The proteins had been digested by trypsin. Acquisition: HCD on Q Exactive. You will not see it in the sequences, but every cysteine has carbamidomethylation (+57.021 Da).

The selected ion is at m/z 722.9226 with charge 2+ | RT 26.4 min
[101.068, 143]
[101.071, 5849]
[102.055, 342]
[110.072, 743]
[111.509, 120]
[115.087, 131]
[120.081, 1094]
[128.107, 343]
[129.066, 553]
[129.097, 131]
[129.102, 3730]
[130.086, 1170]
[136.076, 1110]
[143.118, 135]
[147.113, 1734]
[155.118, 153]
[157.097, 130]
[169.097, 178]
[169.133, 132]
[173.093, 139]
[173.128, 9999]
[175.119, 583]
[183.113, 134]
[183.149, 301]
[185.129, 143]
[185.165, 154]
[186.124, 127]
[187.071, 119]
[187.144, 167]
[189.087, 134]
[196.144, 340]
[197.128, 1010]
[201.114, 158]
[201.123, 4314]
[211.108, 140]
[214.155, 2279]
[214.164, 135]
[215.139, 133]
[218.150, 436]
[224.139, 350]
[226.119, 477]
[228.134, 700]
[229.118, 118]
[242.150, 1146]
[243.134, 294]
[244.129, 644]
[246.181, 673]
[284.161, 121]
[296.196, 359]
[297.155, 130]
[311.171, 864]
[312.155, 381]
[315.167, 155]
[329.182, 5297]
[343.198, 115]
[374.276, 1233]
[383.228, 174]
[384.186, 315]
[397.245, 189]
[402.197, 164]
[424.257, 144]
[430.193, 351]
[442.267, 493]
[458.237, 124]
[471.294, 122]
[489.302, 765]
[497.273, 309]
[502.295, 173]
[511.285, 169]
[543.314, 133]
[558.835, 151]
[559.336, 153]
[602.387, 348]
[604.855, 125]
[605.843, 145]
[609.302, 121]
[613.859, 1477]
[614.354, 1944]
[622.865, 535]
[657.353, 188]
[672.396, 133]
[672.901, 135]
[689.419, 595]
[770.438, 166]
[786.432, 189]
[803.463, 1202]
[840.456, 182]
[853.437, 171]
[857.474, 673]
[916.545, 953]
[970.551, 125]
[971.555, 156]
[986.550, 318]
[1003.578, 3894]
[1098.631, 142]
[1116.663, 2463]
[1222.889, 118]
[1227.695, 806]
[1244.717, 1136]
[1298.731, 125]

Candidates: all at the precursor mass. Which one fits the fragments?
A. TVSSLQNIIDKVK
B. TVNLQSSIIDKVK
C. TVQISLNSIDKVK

Candidate C.

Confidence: 0.99
Peak labels: 101.071 immonium Q; 129.102 y1-H2O; 130.086 y1-NH3; 147.113 y1; 173.128 a2; 183.113 b2-H2O; 201.123 b2; 214.155 int QI-CO; 228.134 int VQ; 229.118 int ID; 242.150 int QI; 244.129 int DK; 246.181 y2; 297.155 int SLN-H2O; 311.171 b3-H2O; 312.155 b3-NH3; 315.167 int SLN; 329.182 b3; 343.198 int DKV; 374.276 y3; 402.197 int SLNS; 424.257 b4-H2O; 430.193 int NSID; 442.267 b4; 471.294 y4-H2O; 489.302 y4; 502.295 y9^2; 511.285 b5-H2O; 558.835 y10^2; 559.336 y10^2+i; 602.387 y5; 613.859 y11-H2O^2; 614.354 y11-NH3^2; 622.865 y11^2; 672.396 y12^2; 672.901 y12^2+i; 689.419 y6; 786.432 y7-NH3; 803.463 y7; 916.545 y8; 986.550 y9-NH3; 1003.578 y9; 1116.663 y10; 1227.695 y11-NH3; 1244.717 y11; 1298.731 b12